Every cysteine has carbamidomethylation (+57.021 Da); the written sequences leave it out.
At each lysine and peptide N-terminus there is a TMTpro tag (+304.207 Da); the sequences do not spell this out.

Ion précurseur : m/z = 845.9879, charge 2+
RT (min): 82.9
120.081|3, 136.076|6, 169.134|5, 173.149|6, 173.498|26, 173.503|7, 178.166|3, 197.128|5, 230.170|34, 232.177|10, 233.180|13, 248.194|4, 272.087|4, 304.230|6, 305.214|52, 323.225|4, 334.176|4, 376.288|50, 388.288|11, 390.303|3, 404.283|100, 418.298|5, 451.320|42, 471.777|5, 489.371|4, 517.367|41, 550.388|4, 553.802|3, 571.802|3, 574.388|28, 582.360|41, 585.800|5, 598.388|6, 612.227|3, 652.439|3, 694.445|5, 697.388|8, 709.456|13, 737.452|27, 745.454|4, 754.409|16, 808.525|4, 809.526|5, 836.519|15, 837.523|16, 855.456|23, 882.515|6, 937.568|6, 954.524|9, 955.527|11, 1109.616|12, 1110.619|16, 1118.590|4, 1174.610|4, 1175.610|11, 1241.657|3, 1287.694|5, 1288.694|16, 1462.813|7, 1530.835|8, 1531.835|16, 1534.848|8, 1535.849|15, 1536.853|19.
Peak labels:
y1 +K 451.320
y2 +M 582.360
y3 +D 697.388
y4 +G 754.409
y5 +T 855.456
y6 +V 954.524
y8 +GY 1174.610
y9 +L 1287.694
b1 +V 404.283
b2 +L 517.367
b3 +G 574.388
b4 +Y 737.452
b5 +V 836.519
b6 +T 937.568
b8 +GD 1109.616
a1 376.288
a2 489.371
a4 709.456
a5 808.525
LGY internal 334.176
immonium Y 136.076
tag ion 305.214
b8 13C 1110.619
Candidate sequences:
- VLGYVTGDMK (99%)
PTMs: only the fixed ones
Elemental formula: C64[13C]14H129N13[15N]4O21S
Calculated monoisotopic mass: 1689.9621 Da
Error: -0.5 ppm
Explained intensity: 61%
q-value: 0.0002
Taxon: Rattus norvegicus
Observed mass: 1689.961 Da

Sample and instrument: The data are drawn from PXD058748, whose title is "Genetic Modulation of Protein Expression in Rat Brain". Species sampled: Rattus norvegicus. Conditions of this sample: material: whole brain. Protease: trypsin. Run on Orbitrap Fusion, fragmented with HCD.